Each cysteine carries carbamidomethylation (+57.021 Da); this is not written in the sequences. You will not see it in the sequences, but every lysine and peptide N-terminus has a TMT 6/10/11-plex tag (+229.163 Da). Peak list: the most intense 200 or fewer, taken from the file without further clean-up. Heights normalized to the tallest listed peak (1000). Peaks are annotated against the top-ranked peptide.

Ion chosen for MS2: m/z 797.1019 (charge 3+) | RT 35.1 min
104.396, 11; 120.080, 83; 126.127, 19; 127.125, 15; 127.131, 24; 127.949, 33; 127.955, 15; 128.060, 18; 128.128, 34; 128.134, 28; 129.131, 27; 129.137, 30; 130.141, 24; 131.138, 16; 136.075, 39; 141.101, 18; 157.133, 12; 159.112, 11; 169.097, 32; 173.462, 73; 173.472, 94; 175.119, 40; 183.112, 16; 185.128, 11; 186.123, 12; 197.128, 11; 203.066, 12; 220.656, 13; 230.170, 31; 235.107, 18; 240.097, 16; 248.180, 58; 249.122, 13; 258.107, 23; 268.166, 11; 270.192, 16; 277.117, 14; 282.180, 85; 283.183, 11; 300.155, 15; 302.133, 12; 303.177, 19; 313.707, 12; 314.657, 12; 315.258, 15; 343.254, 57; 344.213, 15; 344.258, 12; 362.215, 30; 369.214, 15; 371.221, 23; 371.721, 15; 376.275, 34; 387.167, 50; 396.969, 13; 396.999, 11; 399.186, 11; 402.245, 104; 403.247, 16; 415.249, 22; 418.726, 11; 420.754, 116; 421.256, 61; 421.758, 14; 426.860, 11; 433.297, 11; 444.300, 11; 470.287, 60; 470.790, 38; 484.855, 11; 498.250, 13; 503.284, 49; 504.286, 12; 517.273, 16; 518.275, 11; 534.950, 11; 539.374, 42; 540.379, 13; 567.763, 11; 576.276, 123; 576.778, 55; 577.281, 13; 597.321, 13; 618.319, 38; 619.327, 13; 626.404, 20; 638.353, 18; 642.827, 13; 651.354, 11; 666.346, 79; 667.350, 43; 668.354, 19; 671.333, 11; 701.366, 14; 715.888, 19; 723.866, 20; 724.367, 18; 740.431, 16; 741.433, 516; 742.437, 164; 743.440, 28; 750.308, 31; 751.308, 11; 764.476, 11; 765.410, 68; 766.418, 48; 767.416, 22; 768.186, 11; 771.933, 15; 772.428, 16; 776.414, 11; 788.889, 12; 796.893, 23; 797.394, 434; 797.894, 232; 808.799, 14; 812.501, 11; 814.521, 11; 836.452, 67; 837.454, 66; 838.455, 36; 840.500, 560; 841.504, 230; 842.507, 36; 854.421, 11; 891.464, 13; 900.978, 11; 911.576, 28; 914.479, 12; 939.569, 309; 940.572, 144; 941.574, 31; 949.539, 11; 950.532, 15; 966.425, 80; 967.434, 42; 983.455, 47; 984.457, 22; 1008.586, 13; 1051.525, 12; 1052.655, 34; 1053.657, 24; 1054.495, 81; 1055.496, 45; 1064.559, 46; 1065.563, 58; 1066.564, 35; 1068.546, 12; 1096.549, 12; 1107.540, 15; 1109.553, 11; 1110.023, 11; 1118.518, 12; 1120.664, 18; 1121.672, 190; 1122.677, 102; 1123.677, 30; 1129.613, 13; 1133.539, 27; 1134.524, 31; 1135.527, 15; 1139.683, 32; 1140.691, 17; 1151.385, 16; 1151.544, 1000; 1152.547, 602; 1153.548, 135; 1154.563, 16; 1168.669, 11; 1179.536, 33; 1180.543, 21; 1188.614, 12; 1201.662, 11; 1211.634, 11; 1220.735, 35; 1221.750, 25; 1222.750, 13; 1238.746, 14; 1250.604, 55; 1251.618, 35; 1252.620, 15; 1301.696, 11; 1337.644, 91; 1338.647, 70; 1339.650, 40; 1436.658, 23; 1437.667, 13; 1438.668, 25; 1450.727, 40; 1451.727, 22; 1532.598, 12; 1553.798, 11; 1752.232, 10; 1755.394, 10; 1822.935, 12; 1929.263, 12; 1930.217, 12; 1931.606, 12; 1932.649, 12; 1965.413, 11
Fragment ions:
mz,ion
175.119,y1
303.177,y2
402.245,y3
517.273,y4
618.319,y5
983.455,y7
1054.495,y8
1151.544,y9
576.276,y9++
1250.604,y10
1337.644,y11
1450.727,y12
343.254,b1
539.374,b3
626.404,b4
741.433,b5
840.500,b6
939.569,b7
1052.655,b8
1139.683,b9
1238.746,b10
966.425,y7-NH3
1133.539,y9-H2O
1134.524,y9-NH3
567.763,y9-NH3++
1121.672,b9-H2O
1220.735,b10-H2O
315.258,a1
812.501,a6
911.576,a7
141.101,int. PA-CO
169.097,int. PA
197.128,int. PV
203.066,int. SD
249.122,int. FT
268.166,int. VPA
302.133,int. VSD
387.167,int. PAW[Dioxidation]
399.186,int. PVSD
597.321,int. PVSDVV
750.308,int. PAW[Dioxidation]FTD
120.080,F immonium
230.170,intact tag
126.127,reporter ion
127.125,reporter ion
127.131,reporter ion
128.128,reporter ion
128.134,reporter ion
129.131,reporter ion
129.137,reporter ion
130.141,reporter ion
131.138,reporter ion
344.258,b1 iso1
403.247,y3 iso1
518.275,y4 iso1
540.379,b3 iso1
576.778,y9++ iso1
577.281,y9++ iso2
619.327,y5 iso1
742.437,b5 iso1
743.440,b5 iso2
751.308,int. PAW[Dioxidation]FTD iso1
841.504,b6 iso1
842.507,b6 iso2
940.572,b7 iso1
941.574,b7 iso2
967.434,y7-NH3 iso1
984.457,y7 iso1
1053.657,b8 iso1
1055.496,y8 iso1
1122.677,b9-H2O iso1
1123.677,b9-H2O iso2
1135.527,y9-NH3 iso1
1140.691,b9 iso1
1152.547,y9 iso1
1153.548,y9 iso2
1251.618,y10 iso1
1252.620,y10 iso2
1338.647,y11 iso1
1339.650,y11 iso2
1451.727,y12 iso1
ID: LPVSDVVISVPAW[Dioxidation]FTDVQR
ID confidence: 85%
Other contenders: other, 15%
PTMs: dioxidation on W13
Monoisotopic mass: 2388.2892 Da
Matched intensity: 65%
Bond coverage: 16 of 18
Source protein: Uncharacterized protein (CTHT_0029880, G0S8H3)
Organism: Chaetomium thermophilum
Observed mass: 2388.284 Da
Residues the ladder does not order: P2-V3, W13-F14

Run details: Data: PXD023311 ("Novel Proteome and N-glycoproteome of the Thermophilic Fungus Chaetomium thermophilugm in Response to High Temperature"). Species of origin: Thermochaetoides thermophila. The sample: strain: CGMCC 3.17990; material: mycelium; medium: CCM medium; time: 3 days growth; temperature: 30, 50 and 55 °C mixed in one TMT set; fraction: 3. Proteins were subjected to digestion with trypsin. Peptides were fragmented with HCD and the spectra were recorded on Q Exactive Plus.